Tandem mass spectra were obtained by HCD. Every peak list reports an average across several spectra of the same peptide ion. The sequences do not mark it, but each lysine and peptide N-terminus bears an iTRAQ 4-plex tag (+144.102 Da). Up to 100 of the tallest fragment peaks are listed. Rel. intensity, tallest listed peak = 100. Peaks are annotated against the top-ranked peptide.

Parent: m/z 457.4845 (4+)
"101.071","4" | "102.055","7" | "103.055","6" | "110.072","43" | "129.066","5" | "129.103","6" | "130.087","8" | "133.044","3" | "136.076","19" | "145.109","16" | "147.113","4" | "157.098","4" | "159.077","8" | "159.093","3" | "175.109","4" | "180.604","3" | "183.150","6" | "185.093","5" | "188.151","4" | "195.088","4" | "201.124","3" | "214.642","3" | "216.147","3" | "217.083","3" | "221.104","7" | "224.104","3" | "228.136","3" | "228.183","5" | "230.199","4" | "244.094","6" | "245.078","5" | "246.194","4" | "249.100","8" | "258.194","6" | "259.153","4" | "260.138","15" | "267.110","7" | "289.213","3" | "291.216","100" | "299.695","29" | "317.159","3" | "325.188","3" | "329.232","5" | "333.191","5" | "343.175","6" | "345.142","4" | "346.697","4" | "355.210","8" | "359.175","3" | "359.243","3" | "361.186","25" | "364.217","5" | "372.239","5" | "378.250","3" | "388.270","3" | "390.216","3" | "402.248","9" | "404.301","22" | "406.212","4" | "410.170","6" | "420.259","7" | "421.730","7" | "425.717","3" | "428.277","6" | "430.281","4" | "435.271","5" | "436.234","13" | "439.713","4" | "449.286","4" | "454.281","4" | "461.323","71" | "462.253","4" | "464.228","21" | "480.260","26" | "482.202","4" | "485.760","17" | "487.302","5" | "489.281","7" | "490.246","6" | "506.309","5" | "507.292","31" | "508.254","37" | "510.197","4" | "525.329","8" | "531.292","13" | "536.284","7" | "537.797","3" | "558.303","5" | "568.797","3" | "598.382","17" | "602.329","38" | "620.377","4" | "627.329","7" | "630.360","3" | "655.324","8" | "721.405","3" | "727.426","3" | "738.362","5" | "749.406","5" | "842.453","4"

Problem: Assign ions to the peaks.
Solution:
291.216 y1 +K
404.301 y2 +L
461.323 y3 +G
598.382 y4 +H
299.695 y4²⁺
727.426 y5 +E
364.217 y5²⁺
842.453 y6 +D
421.730 y6²⁺
485.760 y8²⁺ +GA
536.284 y9²⁺ +T
260.138 b1 +D
361.186 b2 +T
508.254 b3 +F
655.324 b4 +F
355.210 y5-H2O²⁺
343.175 b2-H2O
490.246 b3-H2O
738.362 b5-H2O
333.191 a2
480.260 a3
627.329 a4
101.071 internal GA-CO
129.066 internal GA
159.077 internal TG
195.088 internal HG
217.083 internal DE-CO
244.094 internal GAD
245.078 internal DE
249.100 internal EH-H2O
267.110 internal EH
345.142 internal TGAD
102.055 imm E
110.072 imm H
145.109 tag ion

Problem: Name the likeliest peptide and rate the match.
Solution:
1. DTFFTTGADEHGLK (0.99)

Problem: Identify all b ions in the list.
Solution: b1, b2, b3 and b4.

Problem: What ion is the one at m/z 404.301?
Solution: m/z 404.301 is labelled y2, which refers to the last 2 residues (LK), charge 1+.

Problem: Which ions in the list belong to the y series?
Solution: y1, y2, y3, y4, y5, y6, y8 and y9.